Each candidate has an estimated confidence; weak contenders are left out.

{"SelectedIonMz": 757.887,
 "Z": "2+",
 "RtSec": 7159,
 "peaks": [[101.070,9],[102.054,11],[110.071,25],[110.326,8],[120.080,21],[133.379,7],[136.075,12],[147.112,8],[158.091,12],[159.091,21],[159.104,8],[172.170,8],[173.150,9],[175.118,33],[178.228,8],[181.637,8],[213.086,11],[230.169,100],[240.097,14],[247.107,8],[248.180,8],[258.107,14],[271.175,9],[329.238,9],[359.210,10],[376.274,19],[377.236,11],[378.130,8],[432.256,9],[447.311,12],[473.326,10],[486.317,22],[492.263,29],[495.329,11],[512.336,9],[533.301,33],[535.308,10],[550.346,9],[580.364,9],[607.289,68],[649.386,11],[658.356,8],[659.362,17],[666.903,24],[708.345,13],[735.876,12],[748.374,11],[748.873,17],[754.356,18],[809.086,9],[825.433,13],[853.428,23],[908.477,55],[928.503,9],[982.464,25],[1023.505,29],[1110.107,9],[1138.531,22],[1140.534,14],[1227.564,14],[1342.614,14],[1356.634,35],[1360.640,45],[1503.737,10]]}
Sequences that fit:
1. (tmt)-FDDFVETGSIR (secure, 99%)
Modified residues: a TMT 6/10/11-plex tag on the N-terminus | Intensity explained: 51% | Bonds covered: 10 of 10 | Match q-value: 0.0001 | Protein match: Scavenger receptor class B member 2 (SCARB2, A0ABI7YPN9) | Species: Felis catus | Observed mass: 1513.759 Da | Order not shown by the fragments: none
Explained peaks:
102.054 → E immonium
120.080 → F immonium
158.091 → y(1)-17
175.118 → y(1)
230.169 → cleaved tag
271.175 → y(2)-17
377.236 → b(1)
378.130 → internal DDF
432.256 → y(4)
492.263 → b(2)
533.301 → y(5)
607.289 → b(3)
748.873 → p-18^2+
754.356 → b(4)
825.433 → a(5)
853.428 → b(5)
908.477 → y(8)
982.464 → b(6)
1023.505 → y(9)
1138.531 → y(10)
1140.534 → b(8)
1227.564 → b(9)

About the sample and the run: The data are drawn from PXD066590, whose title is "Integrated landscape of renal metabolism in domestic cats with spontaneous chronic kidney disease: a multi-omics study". The sample is from Felis catus. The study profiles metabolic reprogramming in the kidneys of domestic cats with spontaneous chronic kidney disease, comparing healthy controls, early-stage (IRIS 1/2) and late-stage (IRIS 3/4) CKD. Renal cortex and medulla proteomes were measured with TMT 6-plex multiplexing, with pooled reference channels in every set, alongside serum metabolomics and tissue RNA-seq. Conditions of this sample: material: kidney cortex. Digestion was done with trypsin. The instrument used was Orbitrap Fusion Lumos.